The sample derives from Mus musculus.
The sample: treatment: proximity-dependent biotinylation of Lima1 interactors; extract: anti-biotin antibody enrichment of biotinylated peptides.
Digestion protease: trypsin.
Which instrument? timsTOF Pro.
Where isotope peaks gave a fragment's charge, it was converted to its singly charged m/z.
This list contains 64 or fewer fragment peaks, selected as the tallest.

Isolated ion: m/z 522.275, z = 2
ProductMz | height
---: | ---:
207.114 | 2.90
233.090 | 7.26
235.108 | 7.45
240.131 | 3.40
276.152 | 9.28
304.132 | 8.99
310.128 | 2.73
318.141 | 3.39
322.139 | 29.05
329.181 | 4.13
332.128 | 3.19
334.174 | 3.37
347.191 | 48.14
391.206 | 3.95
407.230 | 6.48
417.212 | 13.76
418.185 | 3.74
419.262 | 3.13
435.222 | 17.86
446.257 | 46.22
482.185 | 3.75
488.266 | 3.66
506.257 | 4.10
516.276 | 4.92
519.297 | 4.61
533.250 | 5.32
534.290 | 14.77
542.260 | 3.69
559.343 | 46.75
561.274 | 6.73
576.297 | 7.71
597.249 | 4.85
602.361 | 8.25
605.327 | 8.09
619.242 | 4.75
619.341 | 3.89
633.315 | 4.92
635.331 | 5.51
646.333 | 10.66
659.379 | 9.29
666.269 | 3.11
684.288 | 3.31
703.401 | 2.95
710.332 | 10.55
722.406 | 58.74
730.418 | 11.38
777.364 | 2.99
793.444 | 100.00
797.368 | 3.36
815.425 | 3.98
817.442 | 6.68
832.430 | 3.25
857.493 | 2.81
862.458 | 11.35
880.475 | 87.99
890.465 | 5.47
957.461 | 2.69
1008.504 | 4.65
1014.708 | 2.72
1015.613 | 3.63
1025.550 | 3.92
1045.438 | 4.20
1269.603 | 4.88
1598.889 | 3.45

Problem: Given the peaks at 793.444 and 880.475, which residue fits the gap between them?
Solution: The peaks are 87.031 apart, matching serine (S) with residue mass 87.032.

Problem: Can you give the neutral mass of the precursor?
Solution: 1042.535 Da, i.e. (m/z − 1.00728) × 2.

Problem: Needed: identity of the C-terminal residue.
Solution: The residue is lysine (K).

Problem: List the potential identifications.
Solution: YSAYLVAEK
Reliability: confident

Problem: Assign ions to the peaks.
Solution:
mz,ion
207.114,int AY-CO
233.090,b2-H2O
235.108,int AY
276.152,y2
322.139,b3
329.181,y3-H2O
347.191,y3
435.222,int SAYL
446.257,y4
559.343,y5
722.406,y6
793.444,y7
862.458,y8-H2O
880.475,y8

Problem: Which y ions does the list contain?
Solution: y2, y3, y4, y5, y6, y7 and y8.

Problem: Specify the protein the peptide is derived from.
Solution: Heat shock protein HSP 90-alpha (Hsp90aa1, P07901), residues 139 to 147; number of other genes with the same peptide: 1.

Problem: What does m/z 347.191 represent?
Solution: It is y3 at m/z 347.191: the last 3 residues (AEK), charge 1+.